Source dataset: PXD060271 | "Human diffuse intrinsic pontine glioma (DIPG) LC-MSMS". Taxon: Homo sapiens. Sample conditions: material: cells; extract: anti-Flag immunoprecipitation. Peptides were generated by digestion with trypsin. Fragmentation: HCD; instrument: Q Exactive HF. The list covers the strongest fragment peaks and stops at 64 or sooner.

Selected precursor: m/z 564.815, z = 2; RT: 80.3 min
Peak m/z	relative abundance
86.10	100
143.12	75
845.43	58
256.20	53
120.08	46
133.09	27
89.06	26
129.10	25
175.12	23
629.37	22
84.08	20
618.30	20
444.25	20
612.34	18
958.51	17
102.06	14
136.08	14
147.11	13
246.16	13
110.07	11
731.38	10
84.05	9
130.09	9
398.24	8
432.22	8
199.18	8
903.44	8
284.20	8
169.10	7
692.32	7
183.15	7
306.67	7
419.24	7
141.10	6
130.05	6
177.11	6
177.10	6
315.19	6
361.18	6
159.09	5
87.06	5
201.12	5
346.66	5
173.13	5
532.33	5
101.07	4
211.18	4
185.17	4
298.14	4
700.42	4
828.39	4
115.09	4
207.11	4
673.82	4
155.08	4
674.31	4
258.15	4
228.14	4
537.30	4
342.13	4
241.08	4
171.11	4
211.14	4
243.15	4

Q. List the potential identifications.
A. (cam)-LLNIWQER
Assignment confidence: 0.85

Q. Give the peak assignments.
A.
- 84.05: imm(E-18)
- 86.10: imm(L/I)
- 87.06: imm(N)
- 101.07: imm(Q)
- 102.06: imm(E)
- 143.12: a1
- 159.09: imm(W)
- 171.11: b1
- 175.12: y1
- 228.14: LN internal
- 256.20: a2
- 284.20: b2
- 398.24: b3
- 432.22: y3
- 618.30: y4
- 731.38: y5
- 828.39: y6-17
- 845.43: y6
- 958.51: y7

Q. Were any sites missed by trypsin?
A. No missed cleavages.

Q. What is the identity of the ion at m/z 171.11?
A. The ion b1 accounts for m/z 171.11: the first residue (L), charge 1+.